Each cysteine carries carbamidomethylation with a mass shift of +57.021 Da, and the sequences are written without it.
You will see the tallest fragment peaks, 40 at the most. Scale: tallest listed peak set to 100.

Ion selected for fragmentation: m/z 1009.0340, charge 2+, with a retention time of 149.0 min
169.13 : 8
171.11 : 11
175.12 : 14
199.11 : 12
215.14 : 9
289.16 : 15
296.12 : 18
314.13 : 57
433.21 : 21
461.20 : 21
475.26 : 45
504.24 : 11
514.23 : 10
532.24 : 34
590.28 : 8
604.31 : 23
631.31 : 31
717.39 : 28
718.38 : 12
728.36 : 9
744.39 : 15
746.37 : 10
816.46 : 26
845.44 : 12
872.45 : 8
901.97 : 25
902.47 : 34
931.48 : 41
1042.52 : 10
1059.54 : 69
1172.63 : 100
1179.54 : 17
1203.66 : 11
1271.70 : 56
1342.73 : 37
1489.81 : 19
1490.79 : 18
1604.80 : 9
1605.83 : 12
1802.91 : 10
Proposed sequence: LTPTDFAVLQDVLESVNR
Chance of being right: 0.99
Mods: none; Precursor mass error: +0.3 ppm; Explained intensity: 86%; Cleavages seen: 13 of 17; Measured neutral mass: 2016.053 Da; Residues the ladder does not order: L1-T2, P3-D5, S15-V16
Peak identities:
175.12	y1
289.16	y2
475.26	y4
604.31	y5
717.39	y6
816.46	y7
931.48	y8
1059.54	y9
1172.63	y10
1271.70	y11
1342.73	y12
1489.81	y13
1802.91	y16
901.97	y16²⁺
215.14	b2
746.37	b7
845.44	b8
1042.52	y9-NH3
728.36	b7-H2O
718.38	a7
171.11	internal-AV
199.11	internal-TP
296.12	internal-PTD-H2O
314.13	internal-PTD
433.21	internal-DFAV
461.20	internal-PTDF
532.24	internal-PTDFA
631.31	internal-PTDFAV
902.47	y16²⁺ M+1

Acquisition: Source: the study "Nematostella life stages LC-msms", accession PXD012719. Source species: Nematostella vectensis. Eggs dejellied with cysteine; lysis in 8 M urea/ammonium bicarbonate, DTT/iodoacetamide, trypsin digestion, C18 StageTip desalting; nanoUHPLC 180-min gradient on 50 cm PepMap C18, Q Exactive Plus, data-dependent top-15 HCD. Digestion protease: trypsin. The experiment used HCD for fragmentation.